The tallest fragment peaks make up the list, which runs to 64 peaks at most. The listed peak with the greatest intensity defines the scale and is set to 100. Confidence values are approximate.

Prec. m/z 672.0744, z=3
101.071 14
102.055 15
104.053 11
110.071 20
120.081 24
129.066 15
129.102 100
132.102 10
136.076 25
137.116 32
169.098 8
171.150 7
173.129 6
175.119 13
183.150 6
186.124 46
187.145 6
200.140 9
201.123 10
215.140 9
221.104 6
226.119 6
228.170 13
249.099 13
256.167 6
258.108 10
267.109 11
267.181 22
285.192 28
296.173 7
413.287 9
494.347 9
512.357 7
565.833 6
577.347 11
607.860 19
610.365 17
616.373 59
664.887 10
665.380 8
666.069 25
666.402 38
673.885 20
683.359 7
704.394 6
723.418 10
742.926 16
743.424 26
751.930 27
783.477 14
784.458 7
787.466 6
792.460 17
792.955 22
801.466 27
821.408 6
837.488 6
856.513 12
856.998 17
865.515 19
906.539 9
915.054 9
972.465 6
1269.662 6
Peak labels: imm. F at 120.08, b2-NH3 at 169.10, internal VT-CO at 173.13, y1 at 175.12, b2 at 186.12, internal VT at 201.12, internal KV at 228.17, internal VGV at 256.17, b3-H2O at 267.18, b3 at 285.19, b4 at 413.29, b5-H2O at 494.35, b5 at 512.36, y16^3 at 577.35, y11-NH3^2 at 607.86, y17^3 at 610.37, y11^2 at 616.37, y12-H2O^2 at 664.89, y12-NH3^2 at 665.38, parent-H2O^3 at 666.07, parent-NH3^3 at 666.40, y12^2 at 673.89, y13^2 at 723.42, y14-H2O^2 at 742.93, y14-NH3^2 at 743.42, y14^2 at 751.93, b8 at 783.48, y15-H2O^2 at 792.46, y15-NH3^2 at 792.96, y15^2 at 801.47, y16-H2O^2 at 856.51, y16-NH3^2 at 857.00, y16^2 at 865.52, y17-NH3^2 at 906.54, y17^2 at 915.05
Putative peptide: GKVKVGVN[+0.9840]GFGRIGRLVTR
ID confidence: 0.90
Mods: deamidation on N8 | Molecular formula: C89H156N30O23 | Precursor mass error: +2.7 ppm | Backbone bonds with an ion: 8 of 18 | Taxon: Homo sapiens | Residues the ladder does not order: G1-K2, G9-T18

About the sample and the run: Material from Homo sapiens was analysed. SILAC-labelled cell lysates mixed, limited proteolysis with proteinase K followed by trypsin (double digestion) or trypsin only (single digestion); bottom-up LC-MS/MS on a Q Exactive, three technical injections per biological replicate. Recorded for this sample: strain: MCF-7; material: cell lysate; method: SILAC, Q Exactive; silac pair: MCF-7 vs MCF-7 control. The proteins were cleaved with trypsin. Method used for fragmentation: HCD.